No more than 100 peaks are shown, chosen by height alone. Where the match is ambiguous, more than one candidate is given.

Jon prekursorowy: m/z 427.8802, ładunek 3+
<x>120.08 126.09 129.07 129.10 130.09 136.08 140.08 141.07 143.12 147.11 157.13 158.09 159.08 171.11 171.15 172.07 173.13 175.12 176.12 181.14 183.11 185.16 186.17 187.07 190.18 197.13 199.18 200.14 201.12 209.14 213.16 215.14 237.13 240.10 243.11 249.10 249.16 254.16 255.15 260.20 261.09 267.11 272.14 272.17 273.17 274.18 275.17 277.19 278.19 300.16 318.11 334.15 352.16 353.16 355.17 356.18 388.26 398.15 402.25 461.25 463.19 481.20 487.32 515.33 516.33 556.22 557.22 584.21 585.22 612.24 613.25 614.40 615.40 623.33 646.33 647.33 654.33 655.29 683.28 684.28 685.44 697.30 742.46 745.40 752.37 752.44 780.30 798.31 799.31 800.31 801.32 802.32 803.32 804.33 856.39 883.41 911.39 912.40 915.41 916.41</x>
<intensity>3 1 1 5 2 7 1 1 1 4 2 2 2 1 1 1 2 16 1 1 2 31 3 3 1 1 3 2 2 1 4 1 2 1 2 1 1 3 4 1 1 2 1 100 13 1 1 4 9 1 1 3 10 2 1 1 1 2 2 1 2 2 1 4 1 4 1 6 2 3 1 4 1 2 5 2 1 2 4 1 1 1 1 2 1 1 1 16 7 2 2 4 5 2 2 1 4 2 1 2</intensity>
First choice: VIGEMEHVDPR
P(correct): 0.99
Mods: none
Elemental formula: C54H88N16O18S
Monoisotopic mass: 1280.6183 Da
Error: +0.4 ppm
Bonds covered: 6 of 10
Fragment assignments: y1 at 175.12; y2 at 272.17; y5 at 623.33; y6 at 752.37; y7 at 883.41; b2 at 213.16; y1-NH3 at 158.09; y2-H2O at 254.16; y2-NH3 at 255.15; a2 at 185.16; int(IG-CO) at 143.12; int(GE-CO) at 159.08; int(IG) at 171.11; int(GE) at 187.07; int(HV-CO) at 209.14; int(HV) at 237.13; int(EH-H2O) at 249.10; int(EM) at 261.09; int(EH) at 267.11; int(IGE) at 300.16; int(GEM) at 318.11; int(HVD) at 352.16; int(MEH) at 398.15; int(EHVD) at 481.20; y1 M+1 at 176.12; a2 M+1 at 186.17; y2 M+1 at 273.17; y2 M+2 at 274.18; int(HVD) M+1 at 353.16

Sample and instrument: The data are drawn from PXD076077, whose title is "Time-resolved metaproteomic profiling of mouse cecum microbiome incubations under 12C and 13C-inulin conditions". enzyme=trypsin. Spectra from Orbitrap Fusion, fragmentation method HCD.